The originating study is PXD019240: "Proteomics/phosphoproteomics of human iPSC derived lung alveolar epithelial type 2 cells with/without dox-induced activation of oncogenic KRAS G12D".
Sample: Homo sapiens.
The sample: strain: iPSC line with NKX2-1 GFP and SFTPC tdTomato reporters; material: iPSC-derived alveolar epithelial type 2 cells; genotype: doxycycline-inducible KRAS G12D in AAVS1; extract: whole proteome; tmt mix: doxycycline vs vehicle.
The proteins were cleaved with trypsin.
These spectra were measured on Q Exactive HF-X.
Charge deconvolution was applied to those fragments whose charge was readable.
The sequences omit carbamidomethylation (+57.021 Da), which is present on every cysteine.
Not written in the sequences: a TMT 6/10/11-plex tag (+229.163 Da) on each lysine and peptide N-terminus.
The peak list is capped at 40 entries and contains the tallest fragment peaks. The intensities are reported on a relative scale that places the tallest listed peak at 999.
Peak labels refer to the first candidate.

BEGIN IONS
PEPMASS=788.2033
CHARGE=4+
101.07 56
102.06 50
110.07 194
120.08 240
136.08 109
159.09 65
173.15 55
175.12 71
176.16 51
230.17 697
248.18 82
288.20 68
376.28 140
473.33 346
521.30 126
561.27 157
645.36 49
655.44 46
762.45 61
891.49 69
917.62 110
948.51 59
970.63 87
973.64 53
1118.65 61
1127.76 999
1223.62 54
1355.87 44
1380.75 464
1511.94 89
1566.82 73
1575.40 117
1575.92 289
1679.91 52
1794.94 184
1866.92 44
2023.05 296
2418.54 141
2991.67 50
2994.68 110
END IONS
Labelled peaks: 376.28 (y1 +K), 473.33 (y2 +P), 917.62 (y4 +SK), 1127.76 (y6 +PL), 1355.87 (y8 +LD), 561.27 (b3 +SED), 1118.65 (b6 +ISK), 1380.75 (b8 +FD), 1566.82 (b9 +W), 1679.91 (b10 +L), 1794.94 (b11 +D), 2023.05 (b13 +LD), 1575.40 (prec(2+)), 655.44 (internal-PLSK), 102.06 (E immonium), 120.08 (F immonium), 159.09 (W immonium), 230.17 (whole tag), 1575.92 (prec(2+) M+1)
ID: SEDISKFDWLDLDPLSKPK (very strong, 99%)
Theoretical neutral mass: 3148.7831 Da
Source protein: Phosphatidylinositol 4-phosphate 3-kinase C2 domain-containing subunit alpha (PIK3C2A, O00443)
Position in protein: 262-280
Organism: Homo sapiens
Measured neutral mass: 3148.784 Da